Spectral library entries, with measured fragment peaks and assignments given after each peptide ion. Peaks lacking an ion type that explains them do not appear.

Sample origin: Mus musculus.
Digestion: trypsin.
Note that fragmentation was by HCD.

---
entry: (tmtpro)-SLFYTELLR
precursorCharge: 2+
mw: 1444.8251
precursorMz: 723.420
mz_array: [175.119, 1045.553, 1158.637, 652.399, 401.287, 815.463, 1054.593, 392.247, 941.509, 714.415, 505.331, 1271.719, 916.510, 271.177, 136.076, 794.440, 158.092, 1027.541, 898.501, 631.378, 120.081, 384.261, 1017.558, 288.203, 305.215, 530.329, 787.468, 624.405]
intensity_array: [100, 84, 50, 47, 44, 39, 31, 30, 28, 26, 23, 23, 22, 20, 18, 18, 18, 12, 12, 11, 9, 8, 8, 8, 7, 7, 6, 6]
ion: ["y1", "b6", "b7", "b3", "y3", "b4", "y8", "b1", "y7", "precursor-H2O(2+)", "b2", "b8", "b5", "y2-NH3", "Y immonium", "y6", "y1-NH3", "b6-H2O", "b5-H2O", "y5", "F immonium", "y3-NH3", "a6", "y2", "tag ion", "y4", "a4", "a3"]
Probability correct: 99%

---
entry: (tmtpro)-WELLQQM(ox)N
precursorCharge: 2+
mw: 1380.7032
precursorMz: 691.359
mz_array: [733.420, 846.504, 620.336, 974.562, 280.096, 390.144, 491.294, 1102.620, 216.098, 818.509, 705.426, 242.150, 408.155, 391.128, 463.299, 257.124, 518.203, 946.568, 276.101, 305.214, 263.069, 592.343, 262.085, 659.358, 1085.592, 715.409, 828.494, 1074.629, 159.092]
intensity_array: [100, 71, 53, 40, 25, 15, 14, 11, 10, 10, 10, 8, 7, 6, 5, 5, 5, 5, 5, 5, 4, 4, 4, 4, 3, 3, 2, 2, 2]
ion: ["b3", "b4", "b2", "b5", "y2", "y3-H2O", "b1", "b6", "y2-CH4SO", "a4", "a3", "int(LQ)", "y3", "y3-NH3", "a1", "int(QQ)", "y4-H2O", "a5", "int(QM(ox))", "tag ion", "y2-NH3", "a2", "y2-H2O", "precursor-CH4SO(2+)", "b6-NH3", "b3-H2O", "b4-H2O", "a6", "W immonium"]
Probability correct: 99%

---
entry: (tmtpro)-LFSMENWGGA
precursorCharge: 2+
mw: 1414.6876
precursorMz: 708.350
mz_array: [159.091, 1026.524, 912.481, 652.399, 783.439, 565.366, 418.298, 634.388, 998.529, 765.428, 301.129, 244.108, 273.134, 755.443, 390.177, 226.082, 699.837, 884.488, 390.304, 147.076, 1008.512, 244.093, 261.090, 537.371, 305.214, 204.098, 1212.602, 120.081, 358.150, 1184.609, 624.404]
intensity_array: [100, 82, 44, 33, 32, 19, 19, 11, 11, 8, 8, 7, 6, 5, 5, 5, 5, 5, 4, 3, 3, 3, 3, 3, 3, 3, 2, 2, 2, 2, 2]
ion: ["W immonium", "b6", "b5", "b3", "b4", "b2", "b1", "b3-H2O", "a6", "b4-H2O", "int(NW)", "int(WG)", "int(NW-CO)", "a4", "y4", "int(EN-H2O)", "precursor-NH3(2+)", "a5", "a1", "y2", "b6-H2O", "int(EN)", "int(ME)", "a2", "tag ion", "y3", "b7", "F immonium", "int(NWG)", "a7", "a3"]
Probability correct: 99%

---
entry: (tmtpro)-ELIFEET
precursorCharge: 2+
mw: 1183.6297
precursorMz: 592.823
mz_array: [660.424, 120.081, 807.493, 547.341, 231.097, 936.535, 277.118, 120.065, 434.257, 249.123, 259.092, 632.430, 241.082, 406.161, 779.498, 249.108, 908.540, 583.816, 360.140, 1065.578, 507.208, 519.346, 388.150, 305.214]
intensity_array: [100, 63, 46, 43, 37, 36, 21, 16, 15, 9, 8, 8, 7, 6, 6, 4, 4, 4, 4, 3, 3, 3, 2, 1]
ion: ["b3", "F immonium", "b4", "b2", "y2-H2O", "b5", "int(FE)", "y1", "b1", "int(FE-CO)", "int(EE)", "a3", "int(EE-H2O)", "int(FEE)", "a4", "y2", "a5", "precursor-H2O(2+)", "y3-H2O", "b6", "y4-H2O", "a2", "int(FEE-H2O)", "tag ion"]
Probability correct: 99%

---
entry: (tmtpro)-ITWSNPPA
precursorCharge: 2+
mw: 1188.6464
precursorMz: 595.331
mz_array: [284.160, 906.500, 187.108, 792.458, 418.299, 519.346, 888.490, 774.447, 705.426, 878.505, 159.092, 390.304, 677.431, 687.415, 501.336, 889.480, 305.214, 195.113, 764.464, 202.082, 288.134, 398.203]
intensity_array: [100, 71, 50, 22, 20, 19, 16, 15, 12, 12, 8, 5, 4, 4, 3, 3, 3, 3, 3, 2, 1, 1]
ion: ["y3", "b5", "y2", "b4", "b1", "b2", "b5-H2O", "b4-H2O", "b3", "a5", "W immonium", "a1", "a3", "b3-H2O", "b2-H2O", "b5-NH3", "tag ion", "int(PP)", "a4", "int(SN)", "int(TW)", "y4"]
Probability correct: 99%

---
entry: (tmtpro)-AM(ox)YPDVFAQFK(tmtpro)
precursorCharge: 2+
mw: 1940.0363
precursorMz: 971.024
mz_array: [376.252, 451.320, 598.389, 622.352, 686.351, 1255.703, 797.485, 523.288, 459.289, 834.432, 944.554, 726.448, 898.430, 305.214, 1043.622, 658.357, 1081.571, 998.501, 348.257, 1145.570, 933.502, 997.499, 1080.570, 1144.568, 939.028, 709.420, 1279.667, 1151.607, 1215.603, 1418.768]
intensity_array: [100, 82, 80, 66, 62, 62, 60, 57, 54, 51, 47, 45, 42, 39, 34, 28, 28, 25, 25, 25, 24, 22, 21, 20, 16, 15, 14, 14, 12, 11]
ion: ["b1", "y1", "y2", "b3-CH4SO", "b3", "y8", "y4", "b2", "b2-CH4SO", "b5-CH4SO", "y5", "y3", "b5", "tag ion", "y6", "a3", "b7-CH4SO isotope", "b6 isotope", "a1", "b7 isotope", "b6-CH4SO", "b6", "b7-CH4SO", "b7", "precursor-CH4SO(2+)", "y3-NH3", "b9-CH4SO", "b8-CH4SO", "b8", "y9"]
Probability correct: 99%